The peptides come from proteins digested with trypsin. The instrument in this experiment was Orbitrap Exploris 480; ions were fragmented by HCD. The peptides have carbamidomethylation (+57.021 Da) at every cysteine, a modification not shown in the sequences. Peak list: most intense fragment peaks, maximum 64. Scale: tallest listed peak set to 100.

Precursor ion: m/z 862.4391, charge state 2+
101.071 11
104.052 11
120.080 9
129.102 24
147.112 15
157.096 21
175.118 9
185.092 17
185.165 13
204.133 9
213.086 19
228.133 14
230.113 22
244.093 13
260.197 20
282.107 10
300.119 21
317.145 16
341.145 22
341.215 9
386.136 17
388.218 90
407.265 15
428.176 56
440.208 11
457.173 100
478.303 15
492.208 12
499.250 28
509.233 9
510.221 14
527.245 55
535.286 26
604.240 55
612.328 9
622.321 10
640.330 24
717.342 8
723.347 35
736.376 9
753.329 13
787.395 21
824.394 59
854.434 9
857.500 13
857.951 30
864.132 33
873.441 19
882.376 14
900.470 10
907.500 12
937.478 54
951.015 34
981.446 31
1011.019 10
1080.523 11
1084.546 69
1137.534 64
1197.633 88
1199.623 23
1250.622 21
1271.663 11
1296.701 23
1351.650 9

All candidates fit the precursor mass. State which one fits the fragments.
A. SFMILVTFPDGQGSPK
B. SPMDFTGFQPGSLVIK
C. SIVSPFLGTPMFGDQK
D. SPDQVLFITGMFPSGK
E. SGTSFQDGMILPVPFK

Option D. Matched b and y ions per candidate: 2 for A, 3 for B, 1 for C, 17 for D and 2 for E.

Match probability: 99%
Peak assignments: y4 = 388.218, y11 = 1197.633, y10 = 1084.546, y8 = 824.394, b4 = 428.176, b5 = 527.245, y9 = 937.478, y7 = 723.347, a5 = 499.250, y5 = 535.286, y1-H2O = 129.102, b6 = 640.330, y12 = 1296.701, int. PDQ = 341.145, b3 = 300.119, a2 = 157.096, b7 = 787.395, int. PD = 213.086, b2 = 185.092, y1 = 147.112, int. QV = 228.133, b5-NH3 = 510.221, int. DQ = 244.093, imm(M) = 104.052, imm(Q) = 101.071, b6-H2O = 622.321, b8 = 900.470, b3-H2O = 282.107, y2 = 204.133, b5-H2O = 509.233, int. QVL = 341.215, imm(F) = 120.080